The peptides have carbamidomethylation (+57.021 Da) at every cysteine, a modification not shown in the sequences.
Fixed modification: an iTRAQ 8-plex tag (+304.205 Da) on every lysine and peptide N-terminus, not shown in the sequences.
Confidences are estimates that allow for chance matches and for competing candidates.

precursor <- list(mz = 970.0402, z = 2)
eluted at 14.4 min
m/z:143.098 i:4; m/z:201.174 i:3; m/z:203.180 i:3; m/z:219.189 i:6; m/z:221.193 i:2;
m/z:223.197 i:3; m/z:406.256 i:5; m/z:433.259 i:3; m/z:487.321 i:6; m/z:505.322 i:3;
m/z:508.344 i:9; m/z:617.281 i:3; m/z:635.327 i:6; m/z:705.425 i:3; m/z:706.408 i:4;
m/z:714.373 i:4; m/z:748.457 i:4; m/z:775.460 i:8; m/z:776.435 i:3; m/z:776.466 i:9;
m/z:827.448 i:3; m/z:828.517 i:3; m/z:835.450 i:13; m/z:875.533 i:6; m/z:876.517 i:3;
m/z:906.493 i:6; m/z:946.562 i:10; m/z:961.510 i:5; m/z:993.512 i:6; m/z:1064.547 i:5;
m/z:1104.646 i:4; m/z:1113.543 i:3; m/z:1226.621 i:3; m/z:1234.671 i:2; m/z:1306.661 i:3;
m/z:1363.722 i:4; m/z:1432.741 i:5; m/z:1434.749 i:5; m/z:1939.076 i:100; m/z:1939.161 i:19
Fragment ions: 406.26 -> b1; 487.32 -> b2-H2O; 505.32 -> b2; 508.34 -> y2; 705.43 -> b4; 748.46 -> a5; 776.44 -> b5; 835.45 -> y5; 875.53 -> b6; 906.49 -> y6; 946.56 -> b7; 961.51 -> precursor-NH3++; 993.51 -> y7; 1064.55 -> y8; 1104.65 -> b9; 1234.67 -> y10; 1363.72 -> y11; 1434.75 -> y12; 1939.08 -> precursor
Top candidate: TVAEAVASAPDN[Deamidated]GK
Certainty: highly likely
Modified residues: deamidation on N12 | Chemical formula: C69[13C]14H139N21[15N]2O29 | Theoretical neutral mass: 1938.0519 Da | Precursor mass error: +7.2 ppm | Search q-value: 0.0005 | Source protein: Pectinesterase (Ahy_A05g025042, A0A445D7V0) | Protein positions: 253-266 | Species: Arachis hypogaea | Neutral mass: 1938.066 Da | Stretches of unproven order: P10-N12, G13-K14

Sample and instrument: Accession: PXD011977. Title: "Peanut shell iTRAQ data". Organism(s): Arachis hypogaea. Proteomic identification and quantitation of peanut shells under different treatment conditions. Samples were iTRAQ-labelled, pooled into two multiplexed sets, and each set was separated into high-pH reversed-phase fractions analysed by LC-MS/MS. Sample details: run type: fraction series; material: shell; extract: high-pH reversed-phase peptide fraction; itraq channels: mixed treatment conditions. Enzymatic digestion was performed using trypsin. Source instrument: TripleTOF 5600.